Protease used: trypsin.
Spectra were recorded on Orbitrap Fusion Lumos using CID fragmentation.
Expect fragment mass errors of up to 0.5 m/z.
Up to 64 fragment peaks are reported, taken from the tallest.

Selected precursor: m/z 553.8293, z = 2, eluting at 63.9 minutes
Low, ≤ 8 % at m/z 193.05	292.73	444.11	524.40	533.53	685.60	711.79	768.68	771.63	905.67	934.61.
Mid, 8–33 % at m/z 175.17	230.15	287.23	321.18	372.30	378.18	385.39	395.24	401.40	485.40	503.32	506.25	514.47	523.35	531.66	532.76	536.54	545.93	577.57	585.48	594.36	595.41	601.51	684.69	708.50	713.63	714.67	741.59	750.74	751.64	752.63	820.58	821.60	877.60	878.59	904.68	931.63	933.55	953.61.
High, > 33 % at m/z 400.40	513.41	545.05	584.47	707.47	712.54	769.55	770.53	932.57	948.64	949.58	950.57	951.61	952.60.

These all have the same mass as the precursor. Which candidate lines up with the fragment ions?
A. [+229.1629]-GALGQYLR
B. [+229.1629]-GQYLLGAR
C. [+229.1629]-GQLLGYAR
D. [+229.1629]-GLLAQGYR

Which one? D, [+229.1629]-GLLAQGYR.

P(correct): 99%
Fragment assignments: [(545.05, "parent-H2O^2+"), (712.54, "b5"), (769.55, "b6"), (513.41, "b3"), (584.47, "b4"), (932.57, "b7"), (707.47, "y6"), (770.53, "b6 isotope"), (400.40, "b2"), (594.36, "y5"), (713.63, "b5 isotope"), (523.35, "y4"), (585.48, "b4 isotope"), (933.55, "b7 isotope"), (514.47, "b3 isotope"), (287.23, "b1"), (372.30, "a2"), (708.50, "y6 isotope"), (175.17, "y1"), (741.59, "a6"), (395.24, "y3"), (820.58, "y7"), (595.41, "y5 isotope"), (401.40, "b2 isotope"), (321.18, "y2-NH3"), (485.40, "a3"), (524.40, "y4 isotope")]